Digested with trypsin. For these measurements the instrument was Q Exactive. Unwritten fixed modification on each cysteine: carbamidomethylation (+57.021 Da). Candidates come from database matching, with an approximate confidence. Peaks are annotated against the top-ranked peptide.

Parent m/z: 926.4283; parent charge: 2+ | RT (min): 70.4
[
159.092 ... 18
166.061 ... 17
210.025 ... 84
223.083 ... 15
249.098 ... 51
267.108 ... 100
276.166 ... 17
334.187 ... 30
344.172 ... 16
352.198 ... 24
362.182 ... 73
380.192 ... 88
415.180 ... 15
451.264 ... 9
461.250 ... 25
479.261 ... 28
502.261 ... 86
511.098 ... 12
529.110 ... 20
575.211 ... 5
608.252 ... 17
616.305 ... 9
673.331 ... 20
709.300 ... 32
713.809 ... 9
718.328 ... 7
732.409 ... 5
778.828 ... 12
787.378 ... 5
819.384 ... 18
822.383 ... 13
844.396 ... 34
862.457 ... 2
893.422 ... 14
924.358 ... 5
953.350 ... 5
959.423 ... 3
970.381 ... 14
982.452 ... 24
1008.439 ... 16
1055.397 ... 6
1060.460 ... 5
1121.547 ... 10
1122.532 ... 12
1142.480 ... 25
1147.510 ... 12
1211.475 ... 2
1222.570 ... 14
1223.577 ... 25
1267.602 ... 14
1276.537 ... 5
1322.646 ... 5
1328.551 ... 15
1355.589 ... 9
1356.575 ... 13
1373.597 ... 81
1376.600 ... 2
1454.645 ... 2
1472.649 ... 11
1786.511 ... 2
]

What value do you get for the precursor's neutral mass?
Take the m/z, subtract 1.00728, multiply what remains by 2, and you get 1850.842 Da.

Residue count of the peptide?
17 residues.

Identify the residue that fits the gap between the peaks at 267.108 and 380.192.
A gap of 113.084 fits leucine or isoleucine (L/I), residue mass 113.084.

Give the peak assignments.
267.11 (b2+) | 380.19 (b3+) | 1373.60 (y13+) | 362.18 (b3-H2O+) | 249.10 (b2-H2O+) | 844.40 (y8+) | 479.26 (b4+) | 461.25 (b4-H2O+) | 352.20 (a3+) | 673.33 (y6+) | 159.09 (Imm-W) | 166.06 (b1+) | 415.18 (int(PEST)) | 893.42 (b8+) | 1356.58 (y13-NH3+) | 1147.51 (y11+) | 1472.65 (y14+) | 1355.59 (y13-H2O+) | 616.31 (y5+) | 451.26 (a4+) | 1060.46 (y10+) | 1276.54 (y12+) | 787.38 (y7+) | 959.42 (y9+) | 1454.65 (y14-H2O+)

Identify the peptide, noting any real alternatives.
[Formyl]-HTIVPESTDGNGPDWAK [90%]

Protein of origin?
Serotransferrin-1 (tf1, P80426), residues 542 to 558 (not unique: other genes encoding it, 4).

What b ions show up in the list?
b1, b2, b3, b4 and b8.